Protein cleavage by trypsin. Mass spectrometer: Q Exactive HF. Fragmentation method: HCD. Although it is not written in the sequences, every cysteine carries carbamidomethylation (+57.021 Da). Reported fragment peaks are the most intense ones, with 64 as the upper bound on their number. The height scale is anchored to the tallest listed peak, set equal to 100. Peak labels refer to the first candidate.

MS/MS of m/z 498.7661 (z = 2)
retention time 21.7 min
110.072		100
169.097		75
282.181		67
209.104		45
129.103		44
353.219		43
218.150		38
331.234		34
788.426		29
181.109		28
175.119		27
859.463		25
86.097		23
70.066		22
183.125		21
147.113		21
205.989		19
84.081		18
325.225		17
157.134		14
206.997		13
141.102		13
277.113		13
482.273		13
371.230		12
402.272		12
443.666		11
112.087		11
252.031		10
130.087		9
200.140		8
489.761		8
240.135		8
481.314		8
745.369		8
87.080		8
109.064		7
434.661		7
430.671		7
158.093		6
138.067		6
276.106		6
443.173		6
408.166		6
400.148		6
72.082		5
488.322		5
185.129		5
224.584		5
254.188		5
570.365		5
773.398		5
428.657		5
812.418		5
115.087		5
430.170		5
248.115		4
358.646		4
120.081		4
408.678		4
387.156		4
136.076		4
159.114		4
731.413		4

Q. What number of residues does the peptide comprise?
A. The peptide has 9 residues.

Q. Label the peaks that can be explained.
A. 86.097 imm L/I | 110.072 imm H | 112.087 imm R-NH3 | 158.093 y1-NH3+ | 175.119 y1+ | 181.109 a2+ | 209.104 b2+ | 248.115 b3-H2O+ | 488.322 y4+ | 489.761 parent-H2O++ | 731.413 y6+ | 788.426 y7+ | 859.463 y8+

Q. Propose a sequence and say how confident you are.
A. HAGNEILSR, 99%

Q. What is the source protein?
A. GntR family transcriptional regulator (OGH68_19000, A0ABY6I8M3), residues 143 to 151.

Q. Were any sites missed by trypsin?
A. No.

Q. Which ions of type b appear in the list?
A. b2.